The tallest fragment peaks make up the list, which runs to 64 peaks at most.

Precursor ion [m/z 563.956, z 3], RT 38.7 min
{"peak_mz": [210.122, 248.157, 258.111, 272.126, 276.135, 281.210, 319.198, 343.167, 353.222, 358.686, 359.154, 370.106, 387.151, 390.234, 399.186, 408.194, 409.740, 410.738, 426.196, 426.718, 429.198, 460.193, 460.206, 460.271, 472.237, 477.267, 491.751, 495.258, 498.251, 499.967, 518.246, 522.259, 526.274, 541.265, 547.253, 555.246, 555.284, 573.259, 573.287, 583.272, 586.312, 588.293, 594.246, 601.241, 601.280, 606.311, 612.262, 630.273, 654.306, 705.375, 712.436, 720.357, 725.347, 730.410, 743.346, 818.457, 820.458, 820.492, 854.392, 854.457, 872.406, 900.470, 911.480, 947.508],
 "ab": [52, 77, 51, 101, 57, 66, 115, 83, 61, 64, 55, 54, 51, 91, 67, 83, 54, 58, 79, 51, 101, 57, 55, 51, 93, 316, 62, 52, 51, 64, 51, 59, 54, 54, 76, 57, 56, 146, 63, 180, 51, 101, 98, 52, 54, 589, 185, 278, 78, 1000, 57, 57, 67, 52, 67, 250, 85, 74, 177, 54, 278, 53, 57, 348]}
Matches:
#1 EAATAEGIEIVESAATK, 99%
Modified residues: none
Monoisotopic mass: 1688.8469 Da
Intensity explained: 63%
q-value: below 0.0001
Taxon: Brucella abortus
Observed mass: 1688.846 Da
Fragment annotation: 248.157 is y2+, 319.198 is y3+, 390.234 is y4+, 477.267 is y5+, 606.311 is y6+, 705.375 is y7+, 818.457 is y8+, 409.740 is y8++, 947.508 is y9+, 272.126 is b3+, 573.259 is b6+, 630.273 is b7+, 743.346 is b8+, 872.406 is b9+, 588.293 is y6-H2O+, 426.196 is b5-H2O+, 555.246 is b6-H2O+, 612.262 is b7-H2O+, 725.347 is b8-H2O+, 854.392 is b9-H2O+, 258.111 is AEG internal, 359.154 is TAEG internal, 429.198 is EGIE internal

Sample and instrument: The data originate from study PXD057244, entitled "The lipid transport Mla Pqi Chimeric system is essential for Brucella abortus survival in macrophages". The origin of the sample is Brucella abortus. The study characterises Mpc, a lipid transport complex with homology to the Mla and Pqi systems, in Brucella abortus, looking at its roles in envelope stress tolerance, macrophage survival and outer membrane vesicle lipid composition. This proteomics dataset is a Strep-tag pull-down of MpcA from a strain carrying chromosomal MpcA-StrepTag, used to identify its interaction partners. Experimental condition: material: cell lysate; extract: Strep-tag affinity pull-down of MpcA (MagStrep XT beads). The sample was digested using trypsin. The measurements were made on timsTOF Pro.